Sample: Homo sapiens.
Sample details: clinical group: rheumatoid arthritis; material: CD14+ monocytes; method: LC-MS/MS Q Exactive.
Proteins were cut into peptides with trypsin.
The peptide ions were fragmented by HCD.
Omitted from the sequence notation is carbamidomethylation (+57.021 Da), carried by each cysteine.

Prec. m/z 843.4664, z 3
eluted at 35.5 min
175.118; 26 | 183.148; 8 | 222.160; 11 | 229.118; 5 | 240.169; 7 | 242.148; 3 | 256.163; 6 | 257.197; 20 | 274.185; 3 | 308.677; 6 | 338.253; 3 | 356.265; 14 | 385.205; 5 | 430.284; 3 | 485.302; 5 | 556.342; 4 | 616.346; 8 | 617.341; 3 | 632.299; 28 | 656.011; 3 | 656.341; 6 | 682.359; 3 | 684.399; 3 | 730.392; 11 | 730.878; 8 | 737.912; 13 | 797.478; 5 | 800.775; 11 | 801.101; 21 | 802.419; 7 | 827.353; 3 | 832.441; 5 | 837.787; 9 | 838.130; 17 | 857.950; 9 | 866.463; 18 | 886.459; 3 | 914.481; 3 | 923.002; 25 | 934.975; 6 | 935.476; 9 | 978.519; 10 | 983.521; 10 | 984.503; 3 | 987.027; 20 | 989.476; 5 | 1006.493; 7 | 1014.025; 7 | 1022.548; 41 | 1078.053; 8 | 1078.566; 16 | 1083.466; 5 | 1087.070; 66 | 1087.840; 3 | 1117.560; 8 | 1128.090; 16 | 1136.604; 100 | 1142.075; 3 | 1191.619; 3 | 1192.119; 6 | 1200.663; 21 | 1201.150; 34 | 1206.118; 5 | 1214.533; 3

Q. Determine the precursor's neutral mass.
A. 2527.377 Da, i.e. (m/z − 1.00728) × 3.

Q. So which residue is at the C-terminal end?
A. R = arginine.

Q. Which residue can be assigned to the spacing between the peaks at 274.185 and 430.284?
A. For a gap of 156.099, the match is arginine (R), with residue mass 156.101.

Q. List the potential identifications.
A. KKVEAQLQELQVKFNEGERVR
Chance of being right: 0.99

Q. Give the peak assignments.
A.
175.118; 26 y1 | 183.148; 8 ? | 222.160; 11 ? | 229.118; 5 internal VE | 240.169; 7 b2-NH3 | 242.148; 3 internal QL | 256.163; 6 ? | 257.197; 20 b2 | 274.185; 3 y2 | 308.677; 6 y5++ | 338.253; 3 b3-H2O | 356.265; 14 b3 | 385.205; 5 ? | 430.284; 3 y3 | 485.302; 5 b4 | 556.342; 4 b5 | 616.346; 8 y5 | 617.341; 3 y10++ | 632.299; 28 ? | 656.011; 3 ? | 656.341; 6 ? | 682.359; 3 ? | 684.399; 3 b6 | 730.392; 11 ? | 730.878; 8 ? | 737.912; 13 y12++ | 797.478; 5 b7 | 800.775; 11 ? | 801.101; 21 ? | 802.419; 7 y13++ | 827.353; 3 ? | 832.441; 5 ? | 837.787; 9 prec-NH3+++ | 838.130; 17 ? | 857.950; 9 y14-NH3++ | 866.463; 18 y14++ | 886.459; 3 ? | 914.481; 3 y15-NH3++ | 923.002; 25 y15++ | 934.975; 6 ? | 935.476; 9 ? | 978.519; 10 y16-NH3++ | 983.521; 10 ? | 984.503; 3 ? | 987.027; 20 y16++ | 989.476; 5 y8-NH3 | 1006.493; 7 y8 | 1014.025; 7 y17-NH3++ | 1022.548; 41 y17++ | 1078.053; 8 y18-H2O++ | 1078.566; 16 y18-NH3++ | 1083.466; 5 ? | 1087.070; 66 y18++ | 1087.840; 3 ? | 1117.560; 8 y9-NH3 | 1128.090; 16 b19++ | 1136.604; 100 y19++ | 1142.075; 3 ? | 1191.619; 3 ? | 1192.119; 6 y20-NH3++ | 1200.663; 21 y20++ | 1201.150; 34 ? | 1206.118; 5 ? | 1214.533; 3 ?

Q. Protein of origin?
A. Myosin-9 (MYH9, P35579), residues 1248 to 1268.

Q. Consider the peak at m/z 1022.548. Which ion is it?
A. m/z: 1022.548 | Ion: y17++ | Description: the last 17 residues (AQLQELQVKFNEGERVR), charge 2+

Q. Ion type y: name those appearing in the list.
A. y1, y2, y3, y5, y8, y10, y12, y13, y14, y15, y16, y17, y18, y19 and y20.